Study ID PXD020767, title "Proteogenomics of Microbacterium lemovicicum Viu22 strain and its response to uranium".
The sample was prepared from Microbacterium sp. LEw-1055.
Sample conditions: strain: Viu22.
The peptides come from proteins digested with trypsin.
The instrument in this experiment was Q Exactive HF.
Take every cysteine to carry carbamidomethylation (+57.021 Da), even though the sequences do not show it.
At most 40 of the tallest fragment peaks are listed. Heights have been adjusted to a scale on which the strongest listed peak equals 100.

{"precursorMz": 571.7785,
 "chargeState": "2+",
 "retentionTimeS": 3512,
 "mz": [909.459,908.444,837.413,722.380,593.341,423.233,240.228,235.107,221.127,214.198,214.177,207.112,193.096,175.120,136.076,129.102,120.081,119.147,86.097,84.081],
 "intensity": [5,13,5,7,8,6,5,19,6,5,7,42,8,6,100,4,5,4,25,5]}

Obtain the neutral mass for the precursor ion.
Take the m/z, subtract 1.00728, multiply what remains by 2, and you get 1141.542 Da.

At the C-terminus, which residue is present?
R = arginine.

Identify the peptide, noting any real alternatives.
* YAADEGITFR 99%

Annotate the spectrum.
  136.076 imm(Y)
  207.112 a2
  86.097 imm(L/I)
  235.107 b2
  908.444 y8
  593.341 y5
  722.380 y6
  423.233 y3
  175.120 y1
  837.413 y7
  120.081 imm(F)

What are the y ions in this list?
y1, y3, y5, y6, y7 and y8.

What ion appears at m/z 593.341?
The peak at m/z 593.341 is y5: the last 5 residues (GITFR), charge 1+.

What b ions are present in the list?
b2.